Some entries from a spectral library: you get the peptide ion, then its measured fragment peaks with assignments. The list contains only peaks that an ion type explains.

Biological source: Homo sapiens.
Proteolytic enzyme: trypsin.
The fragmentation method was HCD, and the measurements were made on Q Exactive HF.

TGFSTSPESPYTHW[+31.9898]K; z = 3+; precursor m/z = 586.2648
peak 147.112 230 [y1]
peak 159.077 412 [b2]
peak 159.091 100 [immonium W]
peak 274.121 122 [internal-GFS-H2O]
peak 292.130 123 [internal-GFS]
peak 296.123 266 [internal-SPE-H2O]
peak 306.146 128 [b3]
peak 314.134 426 [internal-SPE]
peak 348.154 245 [y2-NH3]
peak 365.184 287 [y2]
peak 432.204 239 [y6^2+]
peak 475.723 114 [y7^2+]
peak 502.240 513 [y3]
peak 588.770 365 [y9^2+]
peak 603.288 533 [y4]
peak 632.284 153 [y10^2+]
peak 717.299 105 [internal-PYTHW[+31.9898]]
peak 766.356 332 [y5]
peak 863.406 999 [y6]
peak 950.437 696 [y7]
peak 1061.458 155 [y8-H2O]
peak 1079.477 192 [y8]
peak 1158.506 86 [y9-H2O]
peak 1176.540 495 [y9]
peak 1263.585 96 [y10]
ID confidence: highly likely

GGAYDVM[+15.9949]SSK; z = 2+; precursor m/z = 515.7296
peak 147.113 487 [y1]
peak 158.093 184 [a3]
peak 186.088 442 [b3]
peak 234.145 257 [y2]
peak 321.175 488 [y3]
peak 404.214 367 [y4-CH4SO]
peak 468.214 390 [y4]
peak 503.283 481 [y5-CH4SO]
peak 567.281 484 [y5]
peak 618.307 920 [y6-CH4SO]
peak 682.306 999 [y6]
peak 781.369 450 [y7-CH4SO]
peak 845.367 460 [y7]
peak 916.396 189 [y8]
ID confidence: almost certain

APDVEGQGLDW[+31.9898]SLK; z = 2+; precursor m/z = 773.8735
peak 147.112 483 [y1]
peak 159.092 162 [immonium W]
peak 169.097 375 [b2]
peak 260.195 250 [y2]
peak 266.113 158 [b3-H2O]
peak 284.124 999 [b3]
peak 299.171 366 [internal-QGL]
peak 312.155 390 [internal-PDV]
peak 347.228 168 [y3]
peak 355.198 504 [a4]
peak 365.183 192 [b4-H2O]
peak 383.193 346 [b4]
peak 441.200 287 [internal-PDVE]
peak 512.235 131 [b5]
peak 548.274 161 [y4-NH3]
peak 565.300 347 [y4]
peak 680.324 344 [y5]
peak 850.430 638 [y7]
peak 961.466 136 [y8-NH3]
peak 1018.490 169 [y9-NH3]
peak 1035.512 771 [y9]
peak 1146.553 292 [y10-H2O]
peak 1164.556 558 [y10]
peak 1263.622 253 [y11]
peak 1378.655 261 [y12]
ID confidence: highly likely

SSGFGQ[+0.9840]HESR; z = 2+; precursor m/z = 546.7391
peak 145.061 44 [internal-SG]
peak 147.077 252 [a2]
peak 157.061 179 [b2-H2O]
peak 175.072 108 [b2]
peak 175.119 144 [y1]
peak 177.103 279 [internal-GF-CO]
peak 205.097 102 [internal-GF]
peak 214.083 343 [b3-H2O]
peak 232.093 103 [b3]
peak 262.151 431 [y2]
peak 267.109 100 [internal-Q[+0.9840]H]
peak 357.662 252 [y6^2+]
peak 391.196 216 [y3]
peak 431.196 210 [y7^2+]
peak 453.171 54 [internal-GQ[+0.9840]HE]
peak 459.706 239 [y8^2+]
peak 494.220 45 [y9-H2O^2+]
peak 503.224 108 [y9^2+]
peak 511.229 77 [y4-NH3]
peak 528.254 493 [y4]
peak 657.286 171 [y5]
peak 696.303 82 [y6-H2O]
peak 714.317 999 [y6]
peak 861.383 120 [y7]
peak 918.411 439 [y8]
ID confidence: almost certain

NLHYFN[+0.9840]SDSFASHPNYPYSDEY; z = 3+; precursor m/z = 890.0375
peak 175.072 123 [internal-N[+0.9840]S-CO]
peak 182.081 681 [y1]
peak 185.056 126 [internal-N[+0.9840]S-H2O]
peak 200.140 139 [a2]
peak 203.066 351 [internal-N[+0.9840]S]
peak 212.103 309 [internal-PN]
peak 217.082 218 [internal-DE-CO]
peak 225.100 56 [internal-SH]
peak 233.128 314 [internal-YP-CO]
peak 245.077 335 [internal-DE]
peak 251.151 61 [internal-LH]
peak 261.123 218 [internal-YP]
peak 273.135 179 [internal-HY-CO]
peak 293.113 580 [y2-H2O]
peak 301.130 343 [internal-HY]
peak 311.123 77 [y2]
peak 314.098 55 [internal-SDE-H2O]
peak 332.109 205 [internal-SDE]
peak 347.182 531 [b3-H2O]
peak 348.164 178 [b3-NH3]
peak 349.163 47 [internal-HPN]
peak 365.193 999 [b3]
peak 375.166 301 [internal-PNY]
peak 408.140 52 [y3-H2O]
peak 430.190 88 [b7-H2O^2+]
peak 448.200 57 [internal-HYF]
peak 463.183 289 [internal-PYSD]
peak 495.173 50 [y4-H2O]
peak 500.263 96 [a4]
peak 511.228 63 [b4-NH3]
peak 528.257 354 [b4]
peak 563.226 78 [internal-HYFN[+0.9840]]
peak 592.226 122 [internal-PYSDE]
peak 647.332 63 [a5]
peak 675.327 153 [b5]
peak 752.317 59 [b13-H2O^2+]
peak 755.292 78 [y6-H2O]
peak 773.303 150 [y6]
peak 790.353 123 [b6]
peak 858.357 46 [b15-NH3^2+]
peak 866.873 206 [b15^2+]
peak 877.387 57 [b7]
peak 948.404 291 [b16^2+]
peak 992.413 73 [b8]
peak 1061.437 110 [b9-H2O]
peak 1078.464 68 [b18^2+]
peak 1079.452 117 [b9]
peak 1129.446 50 [y9-H2O]
peak 1297.556 62 [b11]
peak 1384.580 101 [b12]
peak 1503.631 142 [b13-H2O]
peak 1521.646 135 [b13]
ID confidence: almost certain